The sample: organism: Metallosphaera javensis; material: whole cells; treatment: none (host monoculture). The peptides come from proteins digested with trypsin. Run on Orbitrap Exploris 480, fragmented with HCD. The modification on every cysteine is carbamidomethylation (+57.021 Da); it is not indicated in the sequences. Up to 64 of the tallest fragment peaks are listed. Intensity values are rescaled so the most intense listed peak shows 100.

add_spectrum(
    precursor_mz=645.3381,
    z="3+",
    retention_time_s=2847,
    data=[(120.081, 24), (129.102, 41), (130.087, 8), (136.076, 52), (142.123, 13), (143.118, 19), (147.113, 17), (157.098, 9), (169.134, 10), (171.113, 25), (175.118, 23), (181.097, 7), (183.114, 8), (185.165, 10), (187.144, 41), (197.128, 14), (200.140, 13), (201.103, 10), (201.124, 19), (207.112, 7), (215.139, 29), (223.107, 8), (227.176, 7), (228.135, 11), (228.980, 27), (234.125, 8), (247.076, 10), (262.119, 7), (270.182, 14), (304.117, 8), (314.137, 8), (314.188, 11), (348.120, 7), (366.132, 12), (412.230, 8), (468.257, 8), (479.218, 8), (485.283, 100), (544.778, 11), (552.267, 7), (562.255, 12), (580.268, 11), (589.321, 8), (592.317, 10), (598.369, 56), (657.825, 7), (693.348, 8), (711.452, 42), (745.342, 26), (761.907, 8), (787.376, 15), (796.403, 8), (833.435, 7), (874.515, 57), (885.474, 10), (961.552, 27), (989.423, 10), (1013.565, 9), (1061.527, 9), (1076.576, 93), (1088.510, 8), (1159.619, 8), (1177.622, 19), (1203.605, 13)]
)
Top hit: IGVVAYQGSFEEHALSVK
Assignment confidence: 60%
Other possibilities: anything else - 40%
Observed mass: 1932.992 Da
Explained peaks: 120.081 imm. F, 129.102 y1-H2O, 130.087 y1-NH3, 136.076 imm. Y, 143.118 a2, 147.113 y1, 171.113 b2, 215.139 y4-NH3++, 270.182 b3, 657.825 y12-NH3++, 1203.605 y11
Probable co-eluting peptide: ITNSYILPGGVR, 2+, precursor 645.36. Ions: 175.118 y1, 485.283 y5, 598.369 y6, 711.452 y7, 874.515 y8, 961.552 y9